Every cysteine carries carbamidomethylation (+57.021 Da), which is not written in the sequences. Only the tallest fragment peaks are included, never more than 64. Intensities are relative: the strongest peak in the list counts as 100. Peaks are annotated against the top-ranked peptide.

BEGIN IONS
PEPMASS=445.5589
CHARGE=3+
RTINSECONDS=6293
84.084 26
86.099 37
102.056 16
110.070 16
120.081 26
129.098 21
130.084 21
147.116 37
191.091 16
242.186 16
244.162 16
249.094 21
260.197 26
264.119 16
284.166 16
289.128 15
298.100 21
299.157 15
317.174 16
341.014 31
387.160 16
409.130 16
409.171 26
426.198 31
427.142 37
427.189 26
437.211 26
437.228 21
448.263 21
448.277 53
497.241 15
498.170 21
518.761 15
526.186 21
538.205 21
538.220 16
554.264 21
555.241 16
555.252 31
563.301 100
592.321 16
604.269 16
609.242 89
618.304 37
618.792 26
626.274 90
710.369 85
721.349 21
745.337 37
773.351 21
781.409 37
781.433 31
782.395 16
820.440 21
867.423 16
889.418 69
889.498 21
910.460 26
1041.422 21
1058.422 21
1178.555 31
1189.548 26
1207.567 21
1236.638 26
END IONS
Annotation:
86.099	L/I immonium
110.070	H immonium
120.081	F immonium
130.084	y1-17
147.116	y1
242.186	y2-18
260.197	y2
289.128	b2
409.171	b3-17
426.198	b3
448.277	y4
538.220	b9^2
554.264	b4
563.301	y5
710.369	y6
781.409	y7
1058.422	b9-17
1189.548	y10-17
Rank 1: KCHQAFDSTLK
Est. probability: 90%
Modified residues: only the fixed ones | Molecular formula: C57H91N17O18S | Monoisotopic mass: 1333.6449 Da | Precursor error: +7.5 ppm | Share of listed intensity explained: 34% | Cleavages seen: 8 of 10 | Observed mass: 1333.655 Da | Order taken from the database: K1-C2, S8-T9

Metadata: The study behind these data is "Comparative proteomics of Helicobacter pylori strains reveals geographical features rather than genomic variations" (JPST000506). Recorded for this sample: organism: Helicobacter pylori. Enzymatic digestion was performed using trypsin.